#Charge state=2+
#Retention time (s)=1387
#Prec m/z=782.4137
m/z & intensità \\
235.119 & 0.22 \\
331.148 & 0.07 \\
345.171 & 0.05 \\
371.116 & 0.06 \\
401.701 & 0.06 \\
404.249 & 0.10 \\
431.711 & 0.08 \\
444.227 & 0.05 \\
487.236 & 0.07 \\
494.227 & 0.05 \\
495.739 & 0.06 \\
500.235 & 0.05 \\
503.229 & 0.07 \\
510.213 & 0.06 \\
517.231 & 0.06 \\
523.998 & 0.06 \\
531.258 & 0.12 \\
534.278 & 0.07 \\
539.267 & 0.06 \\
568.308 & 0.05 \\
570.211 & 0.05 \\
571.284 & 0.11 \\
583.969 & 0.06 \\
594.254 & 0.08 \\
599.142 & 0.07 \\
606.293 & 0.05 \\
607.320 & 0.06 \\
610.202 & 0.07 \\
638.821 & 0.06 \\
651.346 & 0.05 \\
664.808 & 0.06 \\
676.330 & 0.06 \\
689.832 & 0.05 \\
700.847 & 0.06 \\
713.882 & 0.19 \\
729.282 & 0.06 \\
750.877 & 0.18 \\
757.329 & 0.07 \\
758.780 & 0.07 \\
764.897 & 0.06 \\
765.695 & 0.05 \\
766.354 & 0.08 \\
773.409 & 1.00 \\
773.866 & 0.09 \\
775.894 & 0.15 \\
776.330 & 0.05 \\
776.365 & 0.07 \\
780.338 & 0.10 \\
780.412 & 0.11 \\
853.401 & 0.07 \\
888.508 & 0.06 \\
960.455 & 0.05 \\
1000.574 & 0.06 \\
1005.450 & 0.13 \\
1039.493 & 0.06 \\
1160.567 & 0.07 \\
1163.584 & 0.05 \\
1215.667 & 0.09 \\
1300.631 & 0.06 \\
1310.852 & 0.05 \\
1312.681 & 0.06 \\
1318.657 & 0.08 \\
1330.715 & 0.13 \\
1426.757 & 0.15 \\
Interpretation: HPNSQIQNAAVSAVK, high, 99%
PTMs: none
Calculated mass: 1562.8165 Da
Explained intensity: 41%
Bond coverage: 8 of 14
Precursor neutral mass: 1562.813 Da
Stretches of unproven order: S4-Q5, I6-A9, S12-A13, V14-K15
Explained peaks:
773.41  parent-H2O^2
235.12  b2
713.88  y14^2
1426.76  y14
531.26  b10^2
404.25  y4
1215.67  y12
1318.66  b13
1160.57  b11
331.15  b3-H2O
700.85  b14-NH3^2
1312.68  y13-NH3
1000.57  y10
495.74  b9^2
1300.63  b13-H2O

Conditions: This one is from Arabidopsis thaliana. Conditions of this sample: extract: IgG bead affinity purification, in-gel tryptic digest. Digest: trypsin. Run on maXis.